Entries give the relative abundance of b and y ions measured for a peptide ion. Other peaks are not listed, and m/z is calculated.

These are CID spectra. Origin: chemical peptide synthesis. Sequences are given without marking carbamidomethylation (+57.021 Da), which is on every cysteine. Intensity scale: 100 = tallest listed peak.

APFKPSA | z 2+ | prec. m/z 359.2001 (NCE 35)
169.097	9	b2
274.140	3	y3
275.155	6	y5^2
314.676	3	b6^2
316.166	2	b3
323.682	100	y6^2
402.235	3	y4
444.261	1	b4
549.303	35	y5
628.345	1	b6
646.356	4	y6

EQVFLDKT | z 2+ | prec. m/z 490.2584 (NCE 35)
248.160	22	y2
258.108	8	b2
312.174	3	y5^2
357.177	11	b3
361.708	5	y6^2
363.187	100	y3
430.729	4	b7^2
476.271	86	y4
504.245	8	b4
617.329	5	b5
623.340	91	y5
722.408	38	y6
732.356	5	b6
860.451	11	b7

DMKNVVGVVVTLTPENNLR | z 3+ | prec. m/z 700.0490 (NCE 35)
371.696	11	y6^2
422.220	5	y7^2
471.758	9	b9^2
478.762	1	y8^2
516.289	2	y4
521.292	8	b10^2
529.285	3	y9^2
571.816	14	b11^2
578.820	8	y10^2
588.281	3	b5
628.358	21	b12^2
645.331	3	y5
677.888	4	y12^2
678.881	100	b13^2
687.349	4	b6
727.408	1	b14^2
742.384	89	y6
744.371	8	b7
791.929	1	b15^2
843.439	65	b8
848.951	2	b16^2
862.489	2	y16^2
905.972	1	b17^2
926.536	1	y17^2
942.508	9	b9
956.516	8	y8
962.514	2	b18^2
1041.576	4	b10
1057.564	6	y9
1142.624	3	b11
1156.632	3	y10
1255.708	2	b12
1356.755	2	b13

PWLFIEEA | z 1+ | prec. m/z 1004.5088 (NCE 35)
284.139	4	b2
348.140	2	y3
397.223	26	b3
544.292	57	b4
608.293	7	y5
657.376	51	b5
721.377	11	y6
786.419	70	b6
915.461	100	b7

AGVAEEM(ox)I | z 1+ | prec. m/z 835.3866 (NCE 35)
279.137	6	y2
299.171	1	b4
408.180	18	y3
428.214	6	b5
537.222	13	y4
557.257	62	b6
608.260	47	y5
704.292	100	b7
707.328	25	y6
764.349	13	y7

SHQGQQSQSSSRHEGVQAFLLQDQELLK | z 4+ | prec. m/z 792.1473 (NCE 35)
373.281	1	y3
437.237	2	y7^2
484.713	2	b9^2
493.779	4	y8^2
502.324	4	y4
541.240	1	b15^3
550.322	2	y9^2
574.263	2	b16^3
616.949	13	b17^3
623.856	1	y10^2
630.382	5	y5
640.628	36	b18^3
659.374	1	y11^2
666.295	2	b6
675.369	1	y17^3
689.651	42	b19^3
704.380	2	y18^3
718.325	11	b13^2
723.404	3	y12^2
727.346	100	b20^3
733.390	2	y19^3
745.409	21	y6
753.327	2	b7
762.401	3	y20^3
765.040	42	b21^3
772.938	6	y13^2
782.846	2	b14^2
807.727	12	b22^3
811.357	2	b15^2
834.098	1	y22^3
846.069	14	b23^3
860.891	6	b16^2
865.970	2	y15^2
873.468	25	y7
876.784	2	y23^3
881.386	3	b8
888.755	10	b24^3
919.470	3	y24^3
924.920	3	b17^2
931.769	17	b25^3
934.499	2	y16^2
938.477	4	y25^3
960.439	11	b18^2
968.418	3	b9
969.464	34	b26^3
981.164	10	y26^3
986.552	21	y8
1007.159	48	b27^3
1012.550	2	y17^2
1026.850	2	y27^3
1033.973	15	b19^2
1090.515	25	b20^2
1099.636	9	y9
1147.057	7	b21^2
1246.704	3	y10
1268.600	1	b23^2

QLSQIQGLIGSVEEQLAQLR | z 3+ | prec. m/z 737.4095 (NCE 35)
242.150	2	b2
288.203	44	y2
329.182	5	b3
364.724	3	y6^2
416.262	87	y3
429.246	3	y7^2
457.241	5	b4
487.299	100	y4
493.767	3	y8^2
543.301	5	y9^2
570.325	16	b5
586.817	6	y10^2
600.383	34	y5
615.328	14	y11^2
671.870	16	y12^2
698.383	12	b6
728.441	39	y6
755.405	6	b7
756.923	6	y14^2
820.952	11	y15^2
857.484	28	y7
868.489	23	b8
877.494	8	y16^2
941.523	8	y17^2
981.573	20	b9
985.039	9	y18^2
986.527	47	y8
1038.594	5	b10
1041.581	8	y19^2
1085.595	3	y9
1125.626	5	b11
1172.627	3	y10
1224.695	5	b12
1229.648	9	y11
1353.737	3	b13
1482.780	2	b14

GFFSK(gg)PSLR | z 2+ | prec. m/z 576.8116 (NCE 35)
175.119	2	y1
205.097	3	b2
288.203	1	y2
352.166	7	b3
357.716	4	y5^2
375.235	2	y3
389.698	4	b6^2
401.233	8	y6^2
439.198	6	b4
472.288	100	y4
474.767	58	y7^2
489.756	3	b8^2
548.301	15	y8^2
681.336	38	b5
714.426	12	y5
778.388	5	b6
801.458	24	y6
865.420	1	b7
948.526	6	y7
978.504	4	b8

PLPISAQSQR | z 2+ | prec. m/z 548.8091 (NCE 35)
211.144	12	b2
390.210	2	y3
421.281	3	b4
443.741	100	y8^2
500.283	3	y9^2
508.313	2	b5
518.268	2	y4
579.350	1	b6
589.305	3	y5
676.337	10	y6
707.409	2	b7
789.421	1	y7
886.474	66	y8
922.499	1	b9

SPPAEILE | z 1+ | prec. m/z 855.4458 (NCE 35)
353.182	2	b4
482.225	18	b5
503.271	1	y4
595.309	76	b6
671.361	16	y6
708.393	100	b7
768.414	3	y7

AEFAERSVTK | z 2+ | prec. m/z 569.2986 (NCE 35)
201.087	8	b2
248.160	13	y2
347.229	3	y3
348.155	8	b3
352.672	2	b6^2
360.206	1	y6^2
395.725	4	y7^2
419.193	4	b4
434.261	5	y4
445.722	6	b8^2
469.259	100	y8^2
533.780	13	y9^2
548.235	12	b5
590.362	18	y5
704.336	6	b6
719.405	19	y6
790.442	13	y7
791.368	8	b7
890.437	32	b8
937.510	15	y8
991.484	23	b9

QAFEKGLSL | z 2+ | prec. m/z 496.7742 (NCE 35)
219.134	100	y2
389.239	17	y4
397.226	67	y7^2
431.227	67	b8^2
432.745	17	y8^2
517.334	67	y5
646.377	33	y6
774.414	17	b7
793.445	50	y7

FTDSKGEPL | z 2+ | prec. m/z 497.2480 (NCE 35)
229.155	55	y2
249.123	37	b2
315.676	14	y6^2
364.150	5	b3
415.219	2	y4
423.714	4	y8^2
431.701	19	b8^2
451.182	4	b4
543.314	3	y5
579.277	4	b5
630.346	11	y6
636.299	1	b6
745.373	100	y7
765.341	72	b7
846.420	12	y8
862.394	1	b8